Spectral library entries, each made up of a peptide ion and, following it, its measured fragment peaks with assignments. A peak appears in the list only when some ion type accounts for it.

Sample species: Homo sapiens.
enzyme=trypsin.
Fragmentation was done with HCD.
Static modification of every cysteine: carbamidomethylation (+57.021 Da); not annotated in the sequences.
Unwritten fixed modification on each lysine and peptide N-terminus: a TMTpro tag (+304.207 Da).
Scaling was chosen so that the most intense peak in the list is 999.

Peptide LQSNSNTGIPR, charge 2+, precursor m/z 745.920
[
> 158.092 | 164 <y1-NH3>
> 175.119 | 546 <y1>
> 255.145 | 999 <y2-NH3>
> 272.172 | 869 <y2>
> 305.216 | 628 <tag ion>
> 390.305 | 490 <a1>
> 417.175 | 180 <QSNS internal>
> 418.301 | 876 <b1>
> 442.277 | 267 <y4>
> 543.325 | 210 <y5>
> 546.360 | 631 <b2>
> 737.399 | 289 <prec-NH3^2>
> 834.463 | 188 <b5>
> 945.475 | 457 <y9>
> 948.507 | 190 <b6>
> 1073.526 | 892 <y10>
> 1106.579 | 603 <b8>
> 1219.657 | 202 <b9>
]
Estimated confidence: very high, 99%

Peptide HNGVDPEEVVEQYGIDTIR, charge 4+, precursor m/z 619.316
[
> 110.071 | 463 <immonium H>
> 136.075 | 485 <immonium Y>
> 175.119 | 258 <y1>
> 201.123 | 151 <EV-CO internal>
> 227.102 | 190 <PE internal>
> 229.118 | 259 <EV internal>
> 240.097 | 70 <EQ-H2O internal>
> 258.108 | 93 <EQ internal>
> 305.215 | 184 <tag ion>
> 307.173 | 150 <b3^2>
> 356.145 | 300 <PEE internal>
> 389.250 | 202 <y3>
> 414.221 | 501 <b5^2>
> 442.275 | 72 <b1>
> 455.210 | 82 <PEEV internal>
> 462.746 | 102 <b6^2>
> 504.276 | 179 <y4>
> 527.268 | 397 <b7^2>
> 591.789 | 999 <b8^2>
> 617.361 | 66 <y5>
> 641.323 | 209 <b9^2>
> 674.381 | 451 <y6>
> 712.405 | 201 <b4>
> 827.432 | 538 <b5>
> 837.444 | 285 <y7>
> 948.474 | 81 <y8-NH3>
> 965.504 | 106 <y8>
> 1094.546 | 87 <y9>
]
Estimated confidence: very high, 99%

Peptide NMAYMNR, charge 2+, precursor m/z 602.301
[
> 112.087 | 189 <immonium R-NH3>
> 136.075 | 543 <immonium Y>
> 158.092 | 242 <y1-NH3>
> 175.119 | 999 <y1>
> 272.135 | 352 <y2-NH3>
> 289.161 | 117 <y2>
> 305.215 | 95 <tag ion>
> 366.147 | 108 <MAY internal>
> 403.175 | 146 <y3-NH3>
> 419.258 | 275 <b1>
> 420.202 | 80 <y3>
> 522.303 | 61 <a2>
> 550.298 | 384 <b2>
> 566.239 | 101 <y4-NH3>
> 583.265 | 123 <y4>
> 593.341 | 102 <a3>
> 593.786 | 74 <prec-NH3^2>
> 621.335 | 685 <b3>
> 654.301 | 159 <y5>
> 756.403 | 143 <a4>
> 784.398 | 536 <b4>
> 785.340 | 119 <y6>
> 915.438 | 94 <b5>
]
Estimated confidence: very high, 99%

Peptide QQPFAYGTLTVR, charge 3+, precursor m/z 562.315
[
> 120.081 | 101 <immonium F>
> 136.075 | 680 <immonium Y>
> 158.092 | 65 <y1-NH3>
> 173.128 | 57 <TV-CO internal>
> 175.118 | 318 <y1>
> 201.123 | 59 <TV internal>
> 217.132 | 534 <PF-CO internal>
> 226.118 | 36 <QP internal>
> 245.128 | 176 <PF internal>
> 257.160 | 63 <y2-NH3>
> 274.187 | 51 <y2>
> 304.128 | 37 <YGT-H2O internal>
> 305.215 | 152 <tag ion>
> 316.165 | 100 <PFA internal>
> 322.139 | 46 <YGT internal>
> 358.207 | 67 <y3-NH3>
> 375.234 | 111 <y3>
> 405.279 | 100 <a1>
> 433.273 | 999 <b1>
> 488.317 | 108 <y4>
> 533.337 | 189 <a2>
> 544.306 | 107 <b2-NH3>
> 571.354 | 39 <y5-H2O>
> 589.364 | 140 <y5>
> 628.375 | 93 <y6-H2O>
> 646.386 | 746 <y6>
> 777.457 | 70 <a4>
> 788.426 | 50 <b4-NH3>
> 791.438 | 76 <y7-H2O>
> 805.452 | 124 <b4>
> 809.448 | 712 <y7>
> 862.475 | 76 <y8-H2O>
> 876.488 | 134 <b5>
> 880.486 | 795 <y8>
> 1027.553 | 215 <y9>
> 1124.606 | 130 <y10>
]
Estimated confidence: very high, 99%

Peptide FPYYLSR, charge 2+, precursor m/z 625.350
[
> 112.087 | 146 <immonium R-NH3>
> 120.081 | 146 <immonium F>
> 136.076 | 792 <immonium Y>
> 158.092 | 256 <y1-NH3>
> 175.119 | 999 <y1>
> 245.125 | 328 <y2-NH3>
> 262.151 | 155 <y2>
> 305.215 | 226 <tag ion>
> 358.208 | 151 <y3-NH3>
> 375.235 | 113 <y3>
> 424.186 | 830 <PYY internal>
> 424.289 | 320 <a1>
> 452.284 | 854 <b1>
> 521.271 | 149 <y4-NH3>
> 537.270 | 235 <PYYL internal>
> 538.295 | 105 <y4>
> 684.406 | 145 <a3>
> 712.400 | 690 <b3>
> 798.412 | 838 <y6>
> 847.469 | 139 <a4>
> 875.463 | 314 <b4>
]
Estimated confidence: high, 95%

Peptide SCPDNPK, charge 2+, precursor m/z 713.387
[
> 305.216 | 349 <tag ion>
> 373.118 | 45 <CPD internal>
> 392.248 | 249 <b1>
> 451.321 | 353 <y1>
> 524.282 | 146 <a2>
> 534.268 | 73 <b2-H2O>
> 548.374 | 999 <y2>
> 552.278 | 348 <b2>
> 645.393 | 45 <y3-NH3>
> 662.416 | 345 <y3>
> 704.879 | 111 <prec-NH3^2>
> 764.357 | 513 <b4>
> 850.407 | 83 <a5>
> 874.495 | 356 <y5>
> 878.402 | 491 <b5>
> 1034.527 | 91 <y6>
]
Estimated confidence: very high, 99%